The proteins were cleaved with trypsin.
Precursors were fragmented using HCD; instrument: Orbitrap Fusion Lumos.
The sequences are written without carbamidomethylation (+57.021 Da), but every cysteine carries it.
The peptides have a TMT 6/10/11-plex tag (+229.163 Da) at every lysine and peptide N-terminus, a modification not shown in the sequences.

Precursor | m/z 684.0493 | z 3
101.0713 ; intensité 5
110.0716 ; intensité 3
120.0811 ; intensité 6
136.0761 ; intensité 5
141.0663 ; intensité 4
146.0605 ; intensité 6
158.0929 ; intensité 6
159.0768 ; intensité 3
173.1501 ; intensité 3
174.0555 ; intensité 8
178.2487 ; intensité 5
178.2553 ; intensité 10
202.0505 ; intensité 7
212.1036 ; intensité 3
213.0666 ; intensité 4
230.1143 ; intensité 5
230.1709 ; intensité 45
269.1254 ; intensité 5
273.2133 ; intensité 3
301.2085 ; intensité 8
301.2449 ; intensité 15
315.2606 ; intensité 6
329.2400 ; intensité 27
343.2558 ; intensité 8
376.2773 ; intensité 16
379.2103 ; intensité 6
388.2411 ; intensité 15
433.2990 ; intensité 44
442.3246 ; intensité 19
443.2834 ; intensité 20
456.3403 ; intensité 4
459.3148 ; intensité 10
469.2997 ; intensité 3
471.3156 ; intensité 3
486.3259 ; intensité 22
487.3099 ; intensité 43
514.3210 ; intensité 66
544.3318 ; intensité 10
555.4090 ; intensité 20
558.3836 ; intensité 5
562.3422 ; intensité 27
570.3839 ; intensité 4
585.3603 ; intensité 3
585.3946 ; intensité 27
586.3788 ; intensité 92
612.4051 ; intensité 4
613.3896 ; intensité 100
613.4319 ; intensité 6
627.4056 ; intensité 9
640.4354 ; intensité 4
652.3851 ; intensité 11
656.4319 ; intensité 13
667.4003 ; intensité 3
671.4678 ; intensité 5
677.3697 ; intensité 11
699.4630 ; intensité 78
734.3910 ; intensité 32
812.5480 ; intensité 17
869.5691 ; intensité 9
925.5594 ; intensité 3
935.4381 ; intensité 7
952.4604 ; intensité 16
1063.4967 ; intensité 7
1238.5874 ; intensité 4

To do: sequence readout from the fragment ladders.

Converting the precursor at m/z 684.0493 (3+) to neutral mass gives 2049.126 Da.

y-ion series, C-terminus onward, starting at 19.018 (water plus a proton):
y1 376.2773: +357.2595 = K(+229.16)
y2 433.2990: +57.0217 = G
y3 562.3422: +129.0432 = E
y4 677.3697: +115.0275 = D
y5 734.3910: +57.0213 = G
y ion 952.4604: +218.0694 = a gap that could be A + M(+15.99), or M + S
y ion 1238.5874: +286.1270 = an unread stretch
From the final y ion to the full peptide (MH+): 811.55 = an unread stretch

The b series is read from the N-terminus and starts from a proton (1.007):
b1 301.2085: +300.2012 = A with the terminal +229.16
b2 388.2411: +87.0326 = S
b3 487.3099: +99.0688 = V
b4 586.3788: +99.0689 = V
b5 699.4630: +113.0842 = L/I
b6 812.5480: +113.0850 = L/I
b7 869.5691: +57.0211 = G

b 869.5691 plus y 952.4604 differs from the neutral mass plus two protons by 229.11 = a gap that could be Q + T

So far the sequence reads ASVVLLG(229.11 Da)(218.0694 Da)GDEGK, with masses in place of the unread parts. Leu and Ile weigh the same, so both are written L.

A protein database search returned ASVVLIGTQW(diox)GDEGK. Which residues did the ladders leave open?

229.11 Da is TQ, whose residues add up to 229.106.
218.0694 Da is W(diox), whose residues add up to 218.069.
The whole peptide comes to 2049.115 Da, against 2049.126 measured.

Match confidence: 90%
Peak identities:
y1 376.28
y2 433.30
y3 562.34
y4 677.37
y5 734.39
y6 952.46
y9 1238.59
b1 301.21
b2 388.24
b3 487.31
b4 586.38
b5 699.46
b6 812.55
b7 869.57
y3-H2O 544.33
y6-NH3 935.44
y7-NH3 1063.50
b3-H2O 469.30
a1 273.21
a3 459.31
a4 558.38
a5 671.47
int. GT-H2O 141.07
int. GT 159.08
int. TQ-H2O 212.10
int. TQ 230.11
Q immonium 101.07
whole tag 230.17